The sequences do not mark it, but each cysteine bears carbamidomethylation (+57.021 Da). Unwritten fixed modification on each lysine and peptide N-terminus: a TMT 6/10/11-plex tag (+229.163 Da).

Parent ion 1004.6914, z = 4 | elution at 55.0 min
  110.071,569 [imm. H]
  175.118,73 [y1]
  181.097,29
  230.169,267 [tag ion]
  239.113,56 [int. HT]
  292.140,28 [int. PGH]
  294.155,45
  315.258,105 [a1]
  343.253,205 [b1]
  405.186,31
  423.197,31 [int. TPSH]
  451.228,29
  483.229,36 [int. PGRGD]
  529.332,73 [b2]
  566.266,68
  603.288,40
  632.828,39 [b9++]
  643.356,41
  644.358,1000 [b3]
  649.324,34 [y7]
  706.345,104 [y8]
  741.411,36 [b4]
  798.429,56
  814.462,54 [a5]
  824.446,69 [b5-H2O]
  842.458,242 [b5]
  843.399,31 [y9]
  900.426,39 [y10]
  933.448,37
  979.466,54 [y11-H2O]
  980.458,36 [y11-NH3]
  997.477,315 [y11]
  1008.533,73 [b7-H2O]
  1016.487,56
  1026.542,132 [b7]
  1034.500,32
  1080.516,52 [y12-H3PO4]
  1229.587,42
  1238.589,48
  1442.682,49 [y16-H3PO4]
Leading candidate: IWDPTPSHTPAGAAT(ph)PGRGDT(ph)PGHAT(ph)PGHGGATSSAR
Confidence in the match: tentative
Other candidates: IWDPTPSHT(ph)PAGAATPGRGDT(ph)PGHAT(ph)PGHGGATSSAR, speculative; IWDPTPSHT(ph)PAGAAT(ph)PGRGDTPGHAT(ph)PGHGGATSSAR, speculative
The peaks do not settle the modification site.
Protein match: Splicing factor 3B subunit 1 (SF3B1, O75533)
Organism: Homo sapiens
Neutral mass: 4014.736 Da

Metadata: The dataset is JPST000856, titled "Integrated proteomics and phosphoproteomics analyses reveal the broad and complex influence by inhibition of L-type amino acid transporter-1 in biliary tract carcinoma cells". In terms of species, the sample is from Homo sapiens. The sample: strain: KKU-100; material: biliary tract cancer cells; extract: IMAC phosphopeptide enrichment. Proteins were cut into peptides with trypsin. Data were collected on Q Exactive.